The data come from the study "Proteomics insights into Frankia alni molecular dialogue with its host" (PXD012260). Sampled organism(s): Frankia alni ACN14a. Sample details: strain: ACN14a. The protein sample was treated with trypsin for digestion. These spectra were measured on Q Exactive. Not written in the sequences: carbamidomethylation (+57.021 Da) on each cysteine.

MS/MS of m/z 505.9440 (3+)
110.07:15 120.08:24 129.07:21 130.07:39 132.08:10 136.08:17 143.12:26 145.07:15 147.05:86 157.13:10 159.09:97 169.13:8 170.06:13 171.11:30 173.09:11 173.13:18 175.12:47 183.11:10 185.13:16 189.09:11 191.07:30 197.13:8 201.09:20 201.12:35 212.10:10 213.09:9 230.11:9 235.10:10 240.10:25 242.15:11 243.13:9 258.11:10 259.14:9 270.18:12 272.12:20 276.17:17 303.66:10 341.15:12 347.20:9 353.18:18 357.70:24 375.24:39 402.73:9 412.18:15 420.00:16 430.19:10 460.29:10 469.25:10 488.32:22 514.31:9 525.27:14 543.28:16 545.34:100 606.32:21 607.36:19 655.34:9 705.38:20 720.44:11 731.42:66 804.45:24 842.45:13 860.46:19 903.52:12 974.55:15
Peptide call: LSAAEALEWGLVTR, 99%
Mods: none
Calculated mass: 1514.8093 Da
Matched intensity: 54%
Backbone bonds with an ion: 9 of 13
From protein: Acyl-CoA hydratase (FRAAL0396, Q0RTM7)
Residues: 172-185
Taxon: Frankia alni
Peak labels: 175.12 y1, 276.17 y2, 375.24 y3, 488.32 y4, 545.34 y5, 731.42 y6, 860.46 y7, 201.12 b2, 543.28 b6, 259.14 y2-NH3, 357.70 y6-NH3++, 842.45 y7-H2O, 183.11 b2-H2O, 525.27 b6-H2O, 173.13 a2, 143.12 GL-CO internal, 157.13 AL-CO internal, 171.11 GL internal, 173.09 AE-CO internal, 185.13 AL internal, 201.09 AE internal, 212.10 SAA-H2O internal, 230.11 SAA internal, 243.13 LE internal, 270.18 GLV internal, 272.12 AAE internal, 159.09 imm W